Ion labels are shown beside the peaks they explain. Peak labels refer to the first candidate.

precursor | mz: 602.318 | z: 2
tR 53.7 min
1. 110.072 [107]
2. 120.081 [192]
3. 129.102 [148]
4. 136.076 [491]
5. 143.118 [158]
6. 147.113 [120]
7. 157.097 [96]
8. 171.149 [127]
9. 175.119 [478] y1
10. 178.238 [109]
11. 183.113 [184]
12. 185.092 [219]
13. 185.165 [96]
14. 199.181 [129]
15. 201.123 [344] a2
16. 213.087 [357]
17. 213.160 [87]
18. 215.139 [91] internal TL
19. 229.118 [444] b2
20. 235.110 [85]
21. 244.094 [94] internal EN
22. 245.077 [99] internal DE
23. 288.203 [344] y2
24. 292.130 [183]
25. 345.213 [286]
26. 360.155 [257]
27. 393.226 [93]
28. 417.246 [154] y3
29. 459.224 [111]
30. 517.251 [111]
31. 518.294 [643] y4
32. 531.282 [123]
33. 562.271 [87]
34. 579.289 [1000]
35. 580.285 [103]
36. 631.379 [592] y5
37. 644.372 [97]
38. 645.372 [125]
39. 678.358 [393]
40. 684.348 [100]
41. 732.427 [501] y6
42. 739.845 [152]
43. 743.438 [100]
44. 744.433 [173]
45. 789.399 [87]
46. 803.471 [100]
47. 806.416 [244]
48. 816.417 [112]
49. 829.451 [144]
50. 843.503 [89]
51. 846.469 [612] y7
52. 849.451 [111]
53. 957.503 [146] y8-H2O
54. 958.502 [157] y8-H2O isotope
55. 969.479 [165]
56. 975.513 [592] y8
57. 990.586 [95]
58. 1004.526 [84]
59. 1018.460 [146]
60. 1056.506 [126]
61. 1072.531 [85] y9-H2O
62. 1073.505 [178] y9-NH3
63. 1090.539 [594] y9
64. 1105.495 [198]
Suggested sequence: LDENTLTEIR, fairly high, 90%
Mods: none
Calculated monoisotopic mass: 1202.6143 Da
Explained intensity: 44%
Bonds covered: 9 of 9
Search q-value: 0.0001
Order taken from the database: none
Probable co-eluting peptide: FSYQVPYGSR, charge 2, m/z 602.29; its peaks: b2 235.110 | y5 579.289 | y6 678.358 | y7 806.416 | y8 969.479 | y9 1056.506

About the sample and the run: Sample from Moorella thermoacetica ATCC 39073. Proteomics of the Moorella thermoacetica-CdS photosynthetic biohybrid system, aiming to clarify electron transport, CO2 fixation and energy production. Proteins were subjected to digestion with trypsin. The spectra come from Orbitrap Fusion Lumos, and fragmentation was by HCD.